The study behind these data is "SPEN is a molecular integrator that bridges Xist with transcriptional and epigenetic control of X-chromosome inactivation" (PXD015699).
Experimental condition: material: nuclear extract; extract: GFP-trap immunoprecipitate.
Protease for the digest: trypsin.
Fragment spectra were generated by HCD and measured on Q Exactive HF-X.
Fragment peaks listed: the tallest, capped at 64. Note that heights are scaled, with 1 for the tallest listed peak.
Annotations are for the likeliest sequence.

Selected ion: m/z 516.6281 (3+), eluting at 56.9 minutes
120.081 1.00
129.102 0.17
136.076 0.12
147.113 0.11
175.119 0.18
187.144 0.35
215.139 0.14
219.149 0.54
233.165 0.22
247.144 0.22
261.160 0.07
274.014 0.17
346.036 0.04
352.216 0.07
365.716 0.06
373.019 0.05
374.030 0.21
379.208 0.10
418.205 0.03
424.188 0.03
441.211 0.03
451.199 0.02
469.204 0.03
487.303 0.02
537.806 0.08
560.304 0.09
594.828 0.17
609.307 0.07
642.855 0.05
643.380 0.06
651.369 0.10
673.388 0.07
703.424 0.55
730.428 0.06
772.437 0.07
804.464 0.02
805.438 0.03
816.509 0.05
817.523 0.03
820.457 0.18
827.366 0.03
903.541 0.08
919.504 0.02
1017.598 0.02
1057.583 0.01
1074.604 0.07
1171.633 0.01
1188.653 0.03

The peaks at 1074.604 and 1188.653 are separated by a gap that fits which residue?
Observed 114.049, residue mass 114.043, matched to asparagine (N).

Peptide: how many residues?
Its length is 14 residues.

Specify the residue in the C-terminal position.
Arginine (R).

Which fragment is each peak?
175.119 y1 +R; 379.208 y3 +GF; 703.424 y6 +PVK; 352.216 y6++; 816.509 y7 +L; 903.541 y8 +S; 1074.604 y10 +GN; 537.806 y10++; 1188.653 y11 +N; 594.828 y11++; 651.369 y12++ +L; 247.144 b2 +VF; 1057.583 y10-NH3; 642.855 y12-NH3++; 219.149 a2; 233.165 internal FL-CO; 261.160 internal FL; 120.081 imm F

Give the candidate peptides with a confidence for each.
VFLNGNSLPVKGFR
Assignment confidence: confident

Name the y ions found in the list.
y1, y3, y6, y7, y8, y10, y11 and y12.

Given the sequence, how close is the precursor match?
Against the calculated m/z of 516.6279, the error is +0.3 ppm.

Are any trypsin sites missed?
1 left uncut: after K11.